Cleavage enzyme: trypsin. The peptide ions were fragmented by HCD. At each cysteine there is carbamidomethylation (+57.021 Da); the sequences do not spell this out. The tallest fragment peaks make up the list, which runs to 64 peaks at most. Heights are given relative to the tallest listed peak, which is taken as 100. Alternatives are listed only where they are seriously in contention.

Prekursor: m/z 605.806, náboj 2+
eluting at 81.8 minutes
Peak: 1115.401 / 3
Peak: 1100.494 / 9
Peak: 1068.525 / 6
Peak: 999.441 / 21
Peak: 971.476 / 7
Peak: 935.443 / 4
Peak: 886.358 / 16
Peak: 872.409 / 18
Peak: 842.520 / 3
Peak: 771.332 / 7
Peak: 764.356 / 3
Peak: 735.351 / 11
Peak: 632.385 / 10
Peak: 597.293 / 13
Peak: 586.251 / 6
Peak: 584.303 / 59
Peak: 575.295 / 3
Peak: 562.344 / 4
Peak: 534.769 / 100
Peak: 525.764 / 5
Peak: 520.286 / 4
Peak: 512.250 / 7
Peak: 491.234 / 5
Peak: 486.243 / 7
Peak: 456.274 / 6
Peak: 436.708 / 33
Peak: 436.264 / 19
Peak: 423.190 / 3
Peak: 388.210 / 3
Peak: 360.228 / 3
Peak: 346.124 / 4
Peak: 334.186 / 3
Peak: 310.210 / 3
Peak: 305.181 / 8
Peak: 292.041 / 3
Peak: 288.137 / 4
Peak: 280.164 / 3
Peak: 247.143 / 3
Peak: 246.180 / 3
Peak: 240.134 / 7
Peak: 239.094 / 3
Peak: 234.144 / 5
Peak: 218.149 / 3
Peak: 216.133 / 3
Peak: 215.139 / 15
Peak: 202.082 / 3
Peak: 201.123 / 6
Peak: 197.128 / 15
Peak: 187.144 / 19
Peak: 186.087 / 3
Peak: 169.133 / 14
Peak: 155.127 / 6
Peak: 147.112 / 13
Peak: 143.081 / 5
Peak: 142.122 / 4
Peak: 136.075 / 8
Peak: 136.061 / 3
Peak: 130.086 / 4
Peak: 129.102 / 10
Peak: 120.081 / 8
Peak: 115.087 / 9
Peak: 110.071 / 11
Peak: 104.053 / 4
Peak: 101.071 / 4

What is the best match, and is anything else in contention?
(+43.01)-VPVHDVTDASK
ID confidence: 99%

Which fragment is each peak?
Imm-H 110.07
a1+ 115.09
y1-H2O+ 129.10
y1-NH3+ 130.09
b1+ 143.08
y1+ 147.11
int PV-CO 169.13
int PV 197.13
int VT 201.12
y2-H2O+ 216.13
y2+ 234.14
b2+ 240.13
y3+ 305.18
int PVH 334.19
y8++ 436.71
y9++ 486.24
y10-H2O++ 525.76
y10++ 534.77
precursor-NH3++ 597.29
y7+ 735.35
y8+ 872.41
y9+ 971.48
y10+ 1068.53

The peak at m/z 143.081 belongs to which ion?
The ion b1+ accounts for m/z 143.081: the first residue (V), charge 1+.